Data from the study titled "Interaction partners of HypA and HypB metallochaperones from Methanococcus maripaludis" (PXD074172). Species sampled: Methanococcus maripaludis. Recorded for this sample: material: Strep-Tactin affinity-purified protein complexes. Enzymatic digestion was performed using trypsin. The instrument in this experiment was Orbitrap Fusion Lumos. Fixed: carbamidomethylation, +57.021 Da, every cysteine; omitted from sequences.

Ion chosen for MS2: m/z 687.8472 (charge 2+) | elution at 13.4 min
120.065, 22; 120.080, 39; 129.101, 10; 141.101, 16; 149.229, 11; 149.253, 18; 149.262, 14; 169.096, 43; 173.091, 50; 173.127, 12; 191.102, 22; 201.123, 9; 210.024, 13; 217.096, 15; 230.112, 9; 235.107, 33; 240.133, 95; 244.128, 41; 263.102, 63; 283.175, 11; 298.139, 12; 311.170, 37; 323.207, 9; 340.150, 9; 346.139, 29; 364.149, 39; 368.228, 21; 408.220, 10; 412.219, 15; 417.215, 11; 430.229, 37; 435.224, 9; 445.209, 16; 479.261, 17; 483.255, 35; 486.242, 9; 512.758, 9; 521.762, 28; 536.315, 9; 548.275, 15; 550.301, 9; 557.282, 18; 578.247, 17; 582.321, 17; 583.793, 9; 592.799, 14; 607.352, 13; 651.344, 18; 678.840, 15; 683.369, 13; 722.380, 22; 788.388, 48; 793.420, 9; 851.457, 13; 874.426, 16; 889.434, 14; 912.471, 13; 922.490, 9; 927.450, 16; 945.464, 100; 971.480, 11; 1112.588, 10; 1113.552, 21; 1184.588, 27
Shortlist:
#1 FDTVDKPAAPAAAT (0.99)
PTMs: none; Precursor error: -2.1 ppm; Share of listed intensity explained: 75%; Protein: S-layer protein (slp, Q6M088); Protein positions: 325-338; Species: Methanococcus maripaludis; Neutral mass: 1373.680 Da; Specificity: one end was not made by the enzyme; Residues the ladder does not order: F1-D2, K6-A8
Ion assignments: y1 (120.065), F immonium (120.080), int PA-CO (141.101), int PA (169.096), y2-H2O (173.091), int TV-CO (173.127), y2 (191.102), int TV (201.123), a2 (235.107), int PAA (240.133), y3-H2O (244.128), b2 (263.102), int AAPA (311.170), b3-H2O (346.139), b3 (364.149), int KPAA (368.228), int PAAPA (408.220), y5-H2O (412.219), y5 (430.229), b4-H2O (445.209), int PAAPAA (479.261), y6-H2O (483.255), b10-H2O²⁺ (512.758), b10²⁺ (521.762), b11-H2O²⁺ (548.275), b11²⁺ (557.282), b5 (578.247), b12-H2O²⁺ (583.793), b12²⁺ (592.799), y8-H2O (651.344), precursor-H2O²⁺ (678.840), b8 (874.426), y10 (912.471), b9-H2O (927.450), b9 (945.464), y12 (1112.588), b11 (1113.552), b12 (1184.588)